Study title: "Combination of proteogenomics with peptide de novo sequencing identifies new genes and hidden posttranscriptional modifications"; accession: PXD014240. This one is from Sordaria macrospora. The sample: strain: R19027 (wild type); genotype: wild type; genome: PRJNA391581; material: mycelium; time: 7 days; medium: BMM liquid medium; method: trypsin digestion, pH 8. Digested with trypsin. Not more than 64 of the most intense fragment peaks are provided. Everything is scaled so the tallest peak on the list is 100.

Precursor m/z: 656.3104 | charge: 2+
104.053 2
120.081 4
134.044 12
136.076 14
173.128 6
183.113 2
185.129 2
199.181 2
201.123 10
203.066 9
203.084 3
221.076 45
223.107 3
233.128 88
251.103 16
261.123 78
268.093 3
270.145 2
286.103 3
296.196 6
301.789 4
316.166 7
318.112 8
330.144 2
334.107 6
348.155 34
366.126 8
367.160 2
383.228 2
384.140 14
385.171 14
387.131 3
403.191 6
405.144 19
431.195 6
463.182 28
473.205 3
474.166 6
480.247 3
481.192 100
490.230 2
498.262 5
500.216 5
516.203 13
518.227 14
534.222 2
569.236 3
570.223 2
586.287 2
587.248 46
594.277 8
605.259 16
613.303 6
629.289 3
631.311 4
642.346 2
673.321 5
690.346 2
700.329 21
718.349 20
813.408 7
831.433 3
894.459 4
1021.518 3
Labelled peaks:
134.044 → y1+
221.076 → y2+
384.140 → y3+
481.192 → y4+
594.277 → y5+
201.123 → b2+
718.349 → b7+
831.433 → b8+
203.066 → y2-H2O+
366.126 → y3-H2O+
463.182 → y4-H2O+
183.113 → b2-H2O+
296.196 → b3-H2O+
383.228 → b4-H2O+
629.289 → b6-H2O+
700.329 → b7-H2O+
173.128 → a2+
690.346 → a7+
185.129 → int(AI)
203.084 → int(MA)
223.107 → int(YS-CO)
233.128 → int(PY-CO)
251.103 → int(YS)
261.123 → int(PY)
318.112 → int(DMA)
330.144 → int(PYS-H2O)
334.107 → int(SDM)
348.155 → int(PYS)
405.144 → int(SDMA)
431.195 → int(DMAI)
104.053 → M immonium
136.076 → Y immonium
Leading candidate: LSLSDMAIPYSD
How sure: 99%
Modifications: none; Elemental formula: C57H90N12O21S; Theoretical neutral mass: 1310.6064 Da; Share of listed intensity explained: 74%; Bond coverage: 6 of 11